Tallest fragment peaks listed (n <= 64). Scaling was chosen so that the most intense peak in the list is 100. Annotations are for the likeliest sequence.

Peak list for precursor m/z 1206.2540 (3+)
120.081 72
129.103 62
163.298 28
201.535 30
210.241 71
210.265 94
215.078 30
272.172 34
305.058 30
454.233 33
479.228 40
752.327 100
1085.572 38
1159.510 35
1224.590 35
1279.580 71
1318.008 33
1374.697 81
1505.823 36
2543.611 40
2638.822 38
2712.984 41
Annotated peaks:
  479.228 y(5)
  752.327 y(8)
  1279.580 y(13)
  1085.572 b(11)
  1374.697 b(14)
  129.103 y(1)-H2O
  120.081 b(2)-NH3++
  454.233 b(5)-NH3
Proposed sequence: RVGSAEETAALAAFLASEEASYITGQQISADGGSMK
Posterior probability: 60%
Measured neutral mass: 3615.740 Da

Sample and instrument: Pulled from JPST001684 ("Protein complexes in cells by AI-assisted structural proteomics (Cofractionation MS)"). The sample was taken from Bacillus subtilis subsp. subtilis str. 168. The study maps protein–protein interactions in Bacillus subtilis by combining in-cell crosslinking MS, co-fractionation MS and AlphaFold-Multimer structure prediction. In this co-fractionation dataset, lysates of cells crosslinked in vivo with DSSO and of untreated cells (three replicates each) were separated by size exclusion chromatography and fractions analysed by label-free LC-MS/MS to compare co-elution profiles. Cleavage enzyme: trypsin. Note that the instrument was Q Exactive.